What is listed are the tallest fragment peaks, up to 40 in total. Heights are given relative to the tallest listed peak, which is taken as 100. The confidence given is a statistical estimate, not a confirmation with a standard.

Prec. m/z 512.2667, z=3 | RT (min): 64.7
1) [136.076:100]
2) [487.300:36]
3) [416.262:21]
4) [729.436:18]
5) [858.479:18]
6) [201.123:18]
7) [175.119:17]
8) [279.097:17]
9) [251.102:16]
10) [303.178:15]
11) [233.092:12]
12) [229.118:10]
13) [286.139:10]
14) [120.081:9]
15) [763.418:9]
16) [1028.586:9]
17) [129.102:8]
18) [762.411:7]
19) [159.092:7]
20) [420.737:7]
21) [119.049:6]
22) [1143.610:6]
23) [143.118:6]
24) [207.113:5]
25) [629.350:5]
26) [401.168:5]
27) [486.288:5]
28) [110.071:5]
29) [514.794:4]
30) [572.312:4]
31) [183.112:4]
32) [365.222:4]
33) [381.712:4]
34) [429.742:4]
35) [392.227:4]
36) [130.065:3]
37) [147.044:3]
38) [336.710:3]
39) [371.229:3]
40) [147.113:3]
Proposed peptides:
#1 YDLDGLEK[+114.0429]ALQR	99%
Modifications: a diglycine remnant of ubiquitin on K8
Elemental formula: C66H107N19O23
Calculated mass: 1533.7787 Da
Mass error: -0.3 ppm
Share of listed intensity explained: 76%
Cleavages seen: 10 of 11
Organism: Mus musculus
Neutral mass: 1533.778 Da
Explained peaks: 136.076 = immonium Y | 175.119 = y1 | 201.123 = int(DL-CO) | 229.118 = int(DL) | 251.102 = a2 | 279.097 = b2 | 286.139 = int(LDG) | 303.178 = y2 | 365.222 = y5(2+) | 401.168 = int(DLDG) | 416.262 = y3 | 420.737 = y6-H2O(2+) | 429.742 = y6(2+) | 486.288 = y7(2+) | 487.300 = y4 | 514.794 = y8(2+) | 572.312 = y9(2+) | 729.436 = y5 | 858.479 = y6 | 1028.586 = y8 | 1143.610 = y9

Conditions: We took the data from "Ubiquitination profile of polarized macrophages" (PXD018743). organism=Mus musculus. Sample conditions: material: macrophages; treatment: lipopolysaccharide; extract: K-ε-GG ubiquitin remnant peptide enrichment. Digestion was done with trypsin. The spectra come from Q Exactive, and fragmentation was by HCD.